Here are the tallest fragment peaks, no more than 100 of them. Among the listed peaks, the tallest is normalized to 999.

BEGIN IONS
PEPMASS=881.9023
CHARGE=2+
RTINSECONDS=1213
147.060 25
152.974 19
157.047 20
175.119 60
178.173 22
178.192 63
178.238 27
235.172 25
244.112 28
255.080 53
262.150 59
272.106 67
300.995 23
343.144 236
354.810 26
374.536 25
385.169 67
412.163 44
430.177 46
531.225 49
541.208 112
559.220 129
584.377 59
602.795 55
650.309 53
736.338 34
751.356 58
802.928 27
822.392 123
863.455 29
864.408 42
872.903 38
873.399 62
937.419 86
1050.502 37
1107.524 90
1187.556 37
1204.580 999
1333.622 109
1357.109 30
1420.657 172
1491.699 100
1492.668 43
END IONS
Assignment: C[+71.0371]PASEPGLDATTASESR
Match confidence: 75%
Other contenders: another sequence or form (25%)
Observed mass: 1761.790 Da
Peak assignments:
a1 147.06
y1 175.12
a2 244.11
y2 262.15
b2 272.11
b3 343.14
internal PASE 385.17
b4-H2O 412.16
b4 430.18
a5 531.23
b5-H2O 541.21
b5 559.22
y12++ 602.80
y6 650.31
y7 751.36
y8 822.39
precursor-H2O++ 872.90
precursor-H2O++ iso1 873.40
y9 937.42
y10 1050.50
y11 1107.52
y12-NH3 1187.56
y12 1204.58
y13 1333.62
y14 1420.66
y15 1491.70

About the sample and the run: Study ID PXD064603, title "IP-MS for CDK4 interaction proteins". The sample was taken from Homo sapiens. HEK-293T cells transfected with Flag-CDK4 or Flag empty vector for 48 h, NP-40 lysis, Flag M2-agarose immunoprecipitation, SDS-PAGE, in-gel digestion; Orbitrap Fusion Lumos LC-MS/MS. Recorded for this sample: strain: HEK-293T; material: cells; genotype: Flag-CDK4 overexpression; treatment: anti-Flag immunoprecipitation; time: 48 h after transfection; extract: Flag M2-agarose pull-down, SDS-PAGE. Digestion of the proteins employed trypsin. Tandem mass spectra were obtained on Orbitrap Fusion Lumos by means of HCD fragmentation.